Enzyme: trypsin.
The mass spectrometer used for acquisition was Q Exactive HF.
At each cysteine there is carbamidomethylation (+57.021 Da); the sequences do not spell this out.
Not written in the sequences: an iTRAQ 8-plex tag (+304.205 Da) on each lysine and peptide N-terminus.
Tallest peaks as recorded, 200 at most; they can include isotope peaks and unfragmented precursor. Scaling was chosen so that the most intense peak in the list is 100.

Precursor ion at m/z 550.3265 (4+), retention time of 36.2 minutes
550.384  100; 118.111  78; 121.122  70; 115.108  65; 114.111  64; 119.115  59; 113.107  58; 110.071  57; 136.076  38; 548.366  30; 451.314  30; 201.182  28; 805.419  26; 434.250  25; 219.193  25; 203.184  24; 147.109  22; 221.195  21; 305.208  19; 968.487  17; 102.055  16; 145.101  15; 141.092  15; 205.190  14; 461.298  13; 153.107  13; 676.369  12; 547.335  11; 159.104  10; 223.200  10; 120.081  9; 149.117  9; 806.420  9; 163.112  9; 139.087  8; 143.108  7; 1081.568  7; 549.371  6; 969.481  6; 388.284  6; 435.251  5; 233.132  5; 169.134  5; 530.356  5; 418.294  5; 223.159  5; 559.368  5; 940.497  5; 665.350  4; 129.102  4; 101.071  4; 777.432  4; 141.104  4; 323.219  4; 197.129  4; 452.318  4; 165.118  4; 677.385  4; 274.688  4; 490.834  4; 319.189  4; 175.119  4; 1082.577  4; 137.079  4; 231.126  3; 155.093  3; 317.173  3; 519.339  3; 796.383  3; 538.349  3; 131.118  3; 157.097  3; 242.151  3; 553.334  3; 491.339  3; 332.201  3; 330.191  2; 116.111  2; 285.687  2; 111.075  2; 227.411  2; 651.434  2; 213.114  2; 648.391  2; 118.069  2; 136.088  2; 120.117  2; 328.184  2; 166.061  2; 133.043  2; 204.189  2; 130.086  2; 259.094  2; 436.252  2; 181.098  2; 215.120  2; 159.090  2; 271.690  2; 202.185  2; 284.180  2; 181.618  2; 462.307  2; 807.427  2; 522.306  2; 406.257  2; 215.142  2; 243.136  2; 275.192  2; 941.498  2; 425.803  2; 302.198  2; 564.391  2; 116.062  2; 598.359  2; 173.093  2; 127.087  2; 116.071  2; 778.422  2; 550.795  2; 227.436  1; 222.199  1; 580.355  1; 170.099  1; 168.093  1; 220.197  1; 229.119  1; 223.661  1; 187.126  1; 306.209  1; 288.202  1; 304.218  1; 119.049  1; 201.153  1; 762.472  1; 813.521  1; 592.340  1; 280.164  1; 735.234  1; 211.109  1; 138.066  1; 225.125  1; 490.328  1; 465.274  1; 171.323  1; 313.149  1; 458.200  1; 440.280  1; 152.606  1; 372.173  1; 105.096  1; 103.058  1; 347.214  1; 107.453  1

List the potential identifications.
EIEEYIHKPK
Conf.: high

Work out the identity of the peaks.
y1 (451.31) | y2 (548.37) | y2++ (274.69) | y3++ (490.83) | y4++ (559.37) | b1 (434.25) | b2 (547.34) | b3 (676.37) | b4 (805.42) | b5 (968.49) | b6 (1081.57) | y2-H2O (530.36) | a1 (406.26) | a2 (519.34) | a3 (648.39) | internal-IEE (372.17) | imm E (102.06) | imm H (110.07) | imm Y (136.08) | whole tag (305.21) | tag reporter (113.11) | tag reporter (114.11) | tag reporter (115.11) | tag reporter (116.11) | tag reporter (118.11) | tag reporter (119.12) | tag reporter (120.12) | tag reporter (121.12) | imm E iso1 (103.06) | imm H iso1 (111.08) | imm Y iso1 (137.08) | y2++ iso1 (275.19) | whole tag iso1 (306.21) | b1 iso1 (435.25) | b1 iso2 (436.25) | y1 iso1 (452.32) | y3++ iso1 (491.34) | y2 iso1 (549.37) | b4 iso1 (806.42) | b4 iso2 (807.43) | b6 iso1 (1082.58)

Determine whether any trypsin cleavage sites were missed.
Zero missed sites.

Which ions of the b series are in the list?
b1, b2, b3, b4, b5 and b6.

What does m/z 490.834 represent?
Peak at m/z 490.834, assigned y3++: the last 3 residues (KPK), charge 2+.

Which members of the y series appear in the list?
y1, y2, y3 and y4.